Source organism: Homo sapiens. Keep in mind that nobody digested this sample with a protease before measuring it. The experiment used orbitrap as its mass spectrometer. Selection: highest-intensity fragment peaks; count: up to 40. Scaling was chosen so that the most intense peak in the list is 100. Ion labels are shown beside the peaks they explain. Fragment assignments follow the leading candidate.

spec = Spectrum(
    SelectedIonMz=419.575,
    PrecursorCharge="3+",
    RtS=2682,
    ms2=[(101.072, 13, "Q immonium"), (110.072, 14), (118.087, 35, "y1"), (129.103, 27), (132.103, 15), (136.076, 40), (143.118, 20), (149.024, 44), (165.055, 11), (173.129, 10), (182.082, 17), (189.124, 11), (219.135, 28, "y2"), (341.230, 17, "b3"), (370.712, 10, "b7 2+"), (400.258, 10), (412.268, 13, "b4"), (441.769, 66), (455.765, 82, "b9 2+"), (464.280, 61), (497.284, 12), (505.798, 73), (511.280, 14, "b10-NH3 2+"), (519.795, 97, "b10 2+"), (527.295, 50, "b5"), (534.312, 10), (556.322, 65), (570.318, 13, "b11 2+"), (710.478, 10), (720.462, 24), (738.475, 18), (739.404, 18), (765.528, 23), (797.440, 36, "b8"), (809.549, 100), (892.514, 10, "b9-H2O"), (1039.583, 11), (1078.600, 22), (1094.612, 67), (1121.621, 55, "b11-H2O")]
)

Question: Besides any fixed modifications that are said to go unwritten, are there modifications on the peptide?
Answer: No modification to report.

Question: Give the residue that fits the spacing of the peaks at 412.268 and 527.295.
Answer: The spacing of 115.027 matches aspartate (D), whose residue mass is 115.027.

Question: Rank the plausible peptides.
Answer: RLAADGRGLQTV (99%)

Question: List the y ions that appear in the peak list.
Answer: y1 and y2.

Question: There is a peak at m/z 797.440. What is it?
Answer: m/z: 797.440 | Ion: b8 | Description: the first 8 residues (RLAADGRG), charge 1+